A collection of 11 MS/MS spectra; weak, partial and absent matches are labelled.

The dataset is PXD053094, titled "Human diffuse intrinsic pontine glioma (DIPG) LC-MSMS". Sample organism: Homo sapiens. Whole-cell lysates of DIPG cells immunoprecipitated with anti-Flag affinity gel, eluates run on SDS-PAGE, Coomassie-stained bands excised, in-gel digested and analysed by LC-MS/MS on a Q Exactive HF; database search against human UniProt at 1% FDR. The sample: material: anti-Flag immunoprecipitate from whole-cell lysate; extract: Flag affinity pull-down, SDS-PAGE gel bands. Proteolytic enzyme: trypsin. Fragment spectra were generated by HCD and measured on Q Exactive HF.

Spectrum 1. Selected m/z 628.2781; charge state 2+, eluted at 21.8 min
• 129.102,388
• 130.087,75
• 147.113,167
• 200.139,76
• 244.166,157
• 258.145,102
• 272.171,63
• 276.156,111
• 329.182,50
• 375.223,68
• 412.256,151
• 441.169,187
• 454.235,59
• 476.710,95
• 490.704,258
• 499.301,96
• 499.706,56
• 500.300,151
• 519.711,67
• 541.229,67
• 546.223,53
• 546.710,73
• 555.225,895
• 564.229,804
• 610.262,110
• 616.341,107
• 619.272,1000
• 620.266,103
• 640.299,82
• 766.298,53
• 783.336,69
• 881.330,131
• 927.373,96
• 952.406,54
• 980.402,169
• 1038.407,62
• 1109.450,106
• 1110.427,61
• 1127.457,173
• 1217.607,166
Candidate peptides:
1) AKEAAEQDVEK + a calcium ion in place of two protons (+37.947 Da) (site open) (prob. 85%)
2) KAEAAEQDVEK and a calcium ion in place of two protons (+37.947 Da), position not fixed by the fragments (prob. 5%)
What each peak is under the best match: 129.102 = y1-H2O, 130.087 = y1-NH3, 147.113 = y1, 200.139 = b2, 258.145 = y2-H2O, 276.156 = y2, 329.182 = b3, 375.223 = y3, 441.169 = b8(2+), 490.704 = b9(2+), 519.711 = y9-H2O(2+), 546.223 = b10-H2O(2+), 546.710 = b10-NH3(2+), 555.225 = b10(2+), 619.272 = p-H2O(2+), 766.298 = b7, 881.330 = b8, 927.373 = y8, 952.406 = a9, 980.402 = b9, 1038.407 = y9-H2O, 1109.450 = b10

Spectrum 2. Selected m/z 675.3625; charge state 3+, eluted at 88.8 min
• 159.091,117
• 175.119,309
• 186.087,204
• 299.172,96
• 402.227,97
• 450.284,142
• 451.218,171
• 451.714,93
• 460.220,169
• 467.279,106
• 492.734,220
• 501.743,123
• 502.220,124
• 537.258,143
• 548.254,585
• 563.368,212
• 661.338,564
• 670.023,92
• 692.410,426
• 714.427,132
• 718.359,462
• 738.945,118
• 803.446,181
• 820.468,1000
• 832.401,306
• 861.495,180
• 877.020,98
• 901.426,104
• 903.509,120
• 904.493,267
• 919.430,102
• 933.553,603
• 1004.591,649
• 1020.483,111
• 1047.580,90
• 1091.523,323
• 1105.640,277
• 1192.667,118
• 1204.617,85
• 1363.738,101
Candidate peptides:
1) M(ox)AVT(-h2o)FIGNSTAIQELFKR (prob. 80%)
What each peak is: 175.119 = y1, 402.227 = y6-NH3(2+), 450.284 = y3, 467.279 = y7(2+), 548.254 = b5, 563.368 = y4, 661.338 = b6, 692.410 = y5, 718.359 = b7, 803.446 = y6-NH3, 820.468 = y6, 832.401 = b8, 901.426 = b9-H2O, 903.509 = y16(2+), 919.430 = b9, 933.553 = y7, 1004.591 = y8, 1020.483 = b10, 1091.523 = b11, 1105.640 = y9, 1192.667 = y10, 1204.617 = b12, 1363.738 = y12

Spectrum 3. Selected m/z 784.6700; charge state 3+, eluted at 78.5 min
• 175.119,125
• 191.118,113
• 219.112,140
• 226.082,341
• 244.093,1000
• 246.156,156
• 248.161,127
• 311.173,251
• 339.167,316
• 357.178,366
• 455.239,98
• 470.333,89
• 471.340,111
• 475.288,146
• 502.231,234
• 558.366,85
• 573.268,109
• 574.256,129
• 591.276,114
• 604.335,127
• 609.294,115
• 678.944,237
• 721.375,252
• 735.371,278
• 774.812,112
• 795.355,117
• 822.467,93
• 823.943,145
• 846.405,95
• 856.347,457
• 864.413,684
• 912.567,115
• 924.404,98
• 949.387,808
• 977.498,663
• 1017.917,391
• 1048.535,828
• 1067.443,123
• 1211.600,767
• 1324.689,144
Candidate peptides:
1) AFVHWYVGEGMEEGEFSEAR plus a sodium ion in place of a proton (+21.982 Da), site not determined (prob. 90%)
What each peak is: 175.119 = y1, 191.118 = a2, 219.112 = b2, 246.156 = y2, 455.239 = b4, 609.294 = y5, 678.944 = y17(3+), 774.812 = y14(2+), 795.355 = y7, 856.347 = y15(2+), 924.404 = y8, 949.387 = y16(2+), 1017.917 = y17(2+), 1067.443 = y18(2+)

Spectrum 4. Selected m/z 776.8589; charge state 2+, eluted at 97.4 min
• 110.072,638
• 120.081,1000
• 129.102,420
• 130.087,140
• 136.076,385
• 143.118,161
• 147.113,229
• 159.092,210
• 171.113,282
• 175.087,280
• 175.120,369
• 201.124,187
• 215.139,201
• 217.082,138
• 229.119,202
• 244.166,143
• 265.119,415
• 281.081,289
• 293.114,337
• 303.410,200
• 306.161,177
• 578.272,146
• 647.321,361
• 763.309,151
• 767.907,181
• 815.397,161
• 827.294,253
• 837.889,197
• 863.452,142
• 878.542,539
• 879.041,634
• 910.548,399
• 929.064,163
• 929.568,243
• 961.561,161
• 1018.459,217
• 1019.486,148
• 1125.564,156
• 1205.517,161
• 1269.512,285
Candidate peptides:
1) LGIDDLVHFDFM(ox)D (prob. 99%)
Modified residues: oxidation on M12 | Calculated monoisotopic mass: 1551.6915 Da | Residues the ladder does not order: L1-G2, D4-V7, F9-D10, M12-D13
What each peak is: 110.072 = H immonium, 120.081 = F immonium, 143.118 = a2, 171.113 = b2, 217.082 = y2-CH4SO, 281.081 = y2, 763.309 = y6-CH4SO, 827.294 = y6, 863.452 = b8, 1125.564 = b10, 1205.517 = y10-CH4SO, 1269.512 = y10

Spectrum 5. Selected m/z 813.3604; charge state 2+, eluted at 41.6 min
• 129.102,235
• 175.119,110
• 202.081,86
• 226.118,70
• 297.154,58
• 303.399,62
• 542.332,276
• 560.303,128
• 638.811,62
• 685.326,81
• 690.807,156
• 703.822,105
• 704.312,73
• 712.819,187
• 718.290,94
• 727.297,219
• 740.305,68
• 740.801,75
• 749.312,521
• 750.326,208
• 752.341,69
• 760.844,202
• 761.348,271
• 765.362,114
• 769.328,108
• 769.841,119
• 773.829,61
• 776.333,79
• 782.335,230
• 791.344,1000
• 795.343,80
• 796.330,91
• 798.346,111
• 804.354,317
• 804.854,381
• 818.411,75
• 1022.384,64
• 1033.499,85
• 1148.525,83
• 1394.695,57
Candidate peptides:
1) SNPSAVAGNETPGASTK and a calcium ion in place of two protons (+37.947 Da), position not fixed by the fragments (prob. 40%)
What each peak is: 129.102 = y1-H2O, 202.081 = b2, 226.118 = internal PGA, 560.303 = y6, 703.822 = y15-H2O(2+), 704.312 = y15-NH3(2+), 712.819 = y15(2+), 760.844 = y16-H2O(2+), 761.348 = y16-H2O(2+) M+1, 769.841 = y16(2+), 804.354 = p-H2O(2+), 804.854 = p-NH3(2+)

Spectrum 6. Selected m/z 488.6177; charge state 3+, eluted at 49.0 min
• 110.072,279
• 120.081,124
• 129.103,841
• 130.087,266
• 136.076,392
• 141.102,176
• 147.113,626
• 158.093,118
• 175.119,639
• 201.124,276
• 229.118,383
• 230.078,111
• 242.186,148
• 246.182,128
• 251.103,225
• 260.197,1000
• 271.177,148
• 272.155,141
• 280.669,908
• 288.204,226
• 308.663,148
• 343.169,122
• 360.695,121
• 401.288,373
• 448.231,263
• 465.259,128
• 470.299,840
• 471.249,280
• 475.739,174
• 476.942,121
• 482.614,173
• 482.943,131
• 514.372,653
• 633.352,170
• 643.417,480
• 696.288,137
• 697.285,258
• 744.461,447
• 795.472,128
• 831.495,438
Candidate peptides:
1) (cam)-RYQKSTELLIR (prob. 65%)
What each peak is: 136.076 = Y immonium, 158.093 = y1-NH3, 175.119 = y1, 271.177 = y2-NH3, 288.204 = y2, 308.663 = b4-NH3(2+), 360.695 = b5(2+), 401.288 = y3, 475.739 = b7(2+), 482.614 = p-H2O(3+), 482.943 = p-NH3(3+), 514.372 = y4, 633.352 = b4, 643.417 = y5, 744.461 = y6, 831.495 = y7

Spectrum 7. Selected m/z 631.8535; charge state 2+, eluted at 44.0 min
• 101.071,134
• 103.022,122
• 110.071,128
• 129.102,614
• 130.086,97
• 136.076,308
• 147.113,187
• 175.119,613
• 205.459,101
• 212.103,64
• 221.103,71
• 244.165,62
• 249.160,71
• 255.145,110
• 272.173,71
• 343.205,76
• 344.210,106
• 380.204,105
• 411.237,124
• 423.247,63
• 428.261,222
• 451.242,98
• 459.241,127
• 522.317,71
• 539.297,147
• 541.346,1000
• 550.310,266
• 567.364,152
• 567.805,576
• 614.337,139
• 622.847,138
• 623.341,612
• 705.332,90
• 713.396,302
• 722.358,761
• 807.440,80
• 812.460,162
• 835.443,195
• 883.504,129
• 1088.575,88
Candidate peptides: not identified

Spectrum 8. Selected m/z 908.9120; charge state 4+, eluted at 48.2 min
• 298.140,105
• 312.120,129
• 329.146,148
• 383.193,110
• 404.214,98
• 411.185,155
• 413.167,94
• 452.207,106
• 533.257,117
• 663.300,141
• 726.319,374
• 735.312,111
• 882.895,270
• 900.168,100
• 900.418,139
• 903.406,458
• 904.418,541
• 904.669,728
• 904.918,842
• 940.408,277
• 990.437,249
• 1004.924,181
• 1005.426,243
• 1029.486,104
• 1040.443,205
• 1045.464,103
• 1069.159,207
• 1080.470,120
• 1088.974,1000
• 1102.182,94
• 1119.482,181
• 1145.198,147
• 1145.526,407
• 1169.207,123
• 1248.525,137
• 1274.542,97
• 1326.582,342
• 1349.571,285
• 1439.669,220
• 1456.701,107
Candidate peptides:
1) QAEVANQETKEDLPAEN(deam)GETKTEESPASDEAGEK (prob. 98%)
Modified residues: deamidation on N17 | Calculated monoisotopic mass: 3631.6133 Da | Residues the ladder does not order: Q1-E3, V4-A5, N6-L13, G18-K21, P26-A27, S28-D29, A31-K34
What each peak is: 298.140 = internal PAE, 312.120 = b3-NH3, 329.146 = b3, 404.214 = y4, 411.185 = b4-NH3, 413.167 = internal PAEN(deam), 452.207 = y9(2+), 533.257 = y5, 663.300 = b12-H2O(2+), 726.319 = y21(3+), 735.312 = y7, 882.895 = y17(2+), 903.406 = y9, 904.418 = p-H2O(4+), 904.669 = p-H2O(4+) M+1, 904.918 = p-H2O(4+) M+2, 940.408 = y18(2+), 990.437 = y10, 1004.924 = y19(2+), 1005.426 = y19(2+) M+1, 1040.443 = y20(2+), 1045.464 = y29(3+), 1088.974 = y21(2+), 1119.482 = y11, 1248.525 = y12, 1326.582 = b12-NH3, 1349.571 = y13, 1439.669 = b13-NH3, 1456.701 = b13

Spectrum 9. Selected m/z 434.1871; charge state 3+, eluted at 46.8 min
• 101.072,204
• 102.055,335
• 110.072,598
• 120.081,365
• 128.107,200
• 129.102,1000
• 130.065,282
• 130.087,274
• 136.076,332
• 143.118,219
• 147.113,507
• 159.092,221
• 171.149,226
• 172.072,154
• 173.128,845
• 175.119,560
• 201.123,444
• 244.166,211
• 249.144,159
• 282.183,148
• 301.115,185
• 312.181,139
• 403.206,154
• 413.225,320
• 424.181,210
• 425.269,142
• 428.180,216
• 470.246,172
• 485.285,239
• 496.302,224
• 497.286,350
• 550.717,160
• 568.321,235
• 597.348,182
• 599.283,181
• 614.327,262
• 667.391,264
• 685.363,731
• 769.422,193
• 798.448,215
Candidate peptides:
1) SLLEGEGSSGGGGR plus a calcium ion in place of two protons (+37.947 Da), site not determined (prob. 35%)
What each peak is: 102.055 = E immonium, 173.128 = a2, 175.119 = y1, 201.123 = b2, 403.206 = y5, 428.180 = p-H2O(3+), 550.717 = y12(2+)

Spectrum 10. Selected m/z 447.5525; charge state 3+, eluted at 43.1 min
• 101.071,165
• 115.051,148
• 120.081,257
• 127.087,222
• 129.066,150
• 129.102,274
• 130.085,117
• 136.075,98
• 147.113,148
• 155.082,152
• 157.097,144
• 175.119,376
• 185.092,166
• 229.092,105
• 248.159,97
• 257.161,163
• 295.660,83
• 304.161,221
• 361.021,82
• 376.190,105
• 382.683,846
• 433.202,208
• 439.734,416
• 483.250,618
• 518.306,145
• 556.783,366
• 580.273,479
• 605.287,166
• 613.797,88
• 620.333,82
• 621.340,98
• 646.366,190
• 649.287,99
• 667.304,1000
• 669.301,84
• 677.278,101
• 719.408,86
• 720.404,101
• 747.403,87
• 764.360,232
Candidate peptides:
1) QYRAGPSFEER as its M+1 isotope (prob. 99%)
Modified residues: none | Calculated monoisotopic mass: 1338.6317 Da | Residues the ladder does not order: Q1-G5
What each peak is: 101.071 = a1, 120.081 = F immonium, 127.087 = internal GP-CO, 129.066 = internal AG, 136.075 = Y immonium, 155.082 = internal GP, 157.097 = internal PS-CO, 175.119 = y1, 185.092 = internal PS, 304.161 = y2, 382.683 = y6(2+), 433.202 = y3, 580.273 = y4, 649.287 = y5-H2O, 667.304 = y5, 764.360 = y6

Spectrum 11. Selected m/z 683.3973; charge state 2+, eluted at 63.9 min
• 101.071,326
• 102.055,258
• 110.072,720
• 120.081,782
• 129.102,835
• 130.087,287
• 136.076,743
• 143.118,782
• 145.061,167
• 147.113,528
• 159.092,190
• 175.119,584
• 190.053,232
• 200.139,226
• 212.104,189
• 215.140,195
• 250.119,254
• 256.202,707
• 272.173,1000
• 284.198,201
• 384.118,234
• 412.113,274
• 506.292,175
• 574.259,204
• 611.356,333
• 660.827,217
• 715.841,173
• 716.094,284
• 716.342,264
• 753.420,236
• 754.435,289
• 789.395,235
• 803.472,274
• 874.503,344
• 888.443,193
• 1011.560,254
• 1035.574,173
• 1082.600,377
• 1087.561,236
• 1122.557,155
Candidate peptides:
1) (cam)-LIAHAGSLTNLAK (prob. 55%)
What each peak is: 110.072 = H immonium, 129.102 = y1-H2O, 130.087 = y1-NH3, 143.118 = a1, 147.113 = y1, 200.139 = y2-H2O, 256.202 = a2, 284.198 = b2, 506.292 = y10(2+), 803.472 = y8, 874.503 = y9, 1011.560 = y10, 1035.574 = b10, 1082.600 = y11